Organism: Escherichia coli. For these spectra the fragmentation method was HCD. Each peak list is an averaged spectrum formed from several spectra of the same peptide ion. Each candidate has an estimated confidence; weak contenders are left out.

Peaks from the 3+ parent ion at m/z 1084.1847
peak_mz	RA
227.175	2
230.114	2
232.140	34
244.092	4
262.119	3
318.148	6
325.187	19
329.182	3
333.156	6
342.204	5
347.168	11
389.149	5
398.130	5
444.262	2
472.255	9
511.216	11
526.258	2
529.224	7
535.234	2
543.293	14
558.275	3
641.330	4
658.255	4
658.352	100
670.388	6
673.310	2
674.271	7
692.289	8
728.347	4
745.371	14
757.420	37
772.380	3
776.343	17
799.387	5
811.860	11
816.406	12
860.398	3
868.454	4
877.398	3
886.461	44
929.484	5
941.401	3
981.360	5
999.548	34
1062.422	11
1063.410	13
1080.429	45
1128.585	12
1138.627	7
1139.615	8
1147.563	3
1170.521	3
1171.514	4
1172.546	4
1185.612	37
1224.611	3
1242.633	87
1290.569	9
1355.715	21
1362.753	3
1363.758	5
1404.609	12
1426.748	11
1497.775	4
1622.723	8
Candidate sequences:
  EGNN[+0.9840]LYC[+57.0215]EVPINFAMAALGGEIEVPTLDGR, 0.55
  EGN[+0.9840]NLYC[+57.0215]EVPINFAMAALGGEIEVPTLDGR, 0.40
From protein: Chaperone protein DnaJ (dnaJ, P08622) | Taxon: Escherichia coli
What each peak is, taking the likeliest candidate: y6 658.352 | y12 1242.633 | b9 1080.429 | y8 886.461 | y7 757.420 | y11 1185.612 | y9 999.548 | y2 232.140 | y13 1355.715 | int. PIN 325.187 | y5-H2O 543.293 | b9-NH3 1063.410 | b12 1404.609 | y10 1128.585 | b9-H2O 1062.422 | b5-H2O 511.216 | y14 1426.748 | y3 347.168 | int. PINF 472.255 | b11 1290.569 | b14 1622.723 | b6 692.289 | b5 529.224 | b6-H2O 674.271 | int. NFA 333.156 | b4-H2O 398.130 | b8 981.360 | int. C[+57.0215]EV 389.149 | int. IEV 342.204 | y15 1497.775 | y6-NH3 641.330 | y8-H2O 868.454 | int. GGE 244.092 | int. NF 262.119 | y12-H2O 1224.611